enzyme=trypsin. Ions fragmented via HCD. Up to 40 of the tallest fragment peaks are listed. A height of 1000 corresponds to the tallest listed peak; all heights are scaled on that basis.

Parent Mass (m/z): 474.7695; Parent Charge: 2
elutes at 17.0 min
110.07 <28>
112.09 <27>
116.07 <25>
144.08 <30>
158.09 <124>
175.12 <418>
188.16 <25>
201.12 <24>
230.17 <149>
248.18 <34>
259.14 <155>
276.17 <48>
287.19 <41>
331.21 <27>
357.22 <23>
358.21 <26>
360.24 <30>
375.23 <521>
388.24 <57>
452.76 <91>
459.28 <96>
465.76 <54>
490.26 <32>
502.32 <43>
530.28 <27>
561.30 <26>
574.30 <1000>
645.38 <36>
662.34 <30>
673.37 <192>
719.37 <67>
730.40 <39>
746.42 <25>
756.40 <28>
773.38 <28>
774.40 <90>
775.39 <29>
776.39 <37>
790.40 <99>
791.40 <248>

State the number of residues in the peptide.
Residues: 7.

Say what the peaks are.
y1 +R at 175.12, y2 +T at 276.17, y3 +V at 375.23, y4 +D at 490.26, y5 +A at 561.30, y6 +T at 662.34, b1 +[TMT6plex]-G at 287.19, b2 +T at 388.24, b3 +A at 459.28, b4 +D at 574.30, b5 +V at 673.37, y1-NH3 at 158.09, y2-NH3 at 259.14, y3-H2O at 357.22, y3-NH3 at 358.21, b6-H2O at 756.40, a2 at 360.24, a5 at 645.38, p-H2O++ at 465.76, internal-VT at 201.12, Imm-R-NH3 at 112.09, intact tag at 230.17

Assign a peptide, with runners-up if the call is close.
[TMT6plex]-GTADVTR
Chance of being right: 99%
Other contenders: nothing close

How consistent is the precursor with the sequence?
Expected m/z 474.7692; deviation +0.6 ppm.

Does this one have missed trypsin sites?
The peptide contains none.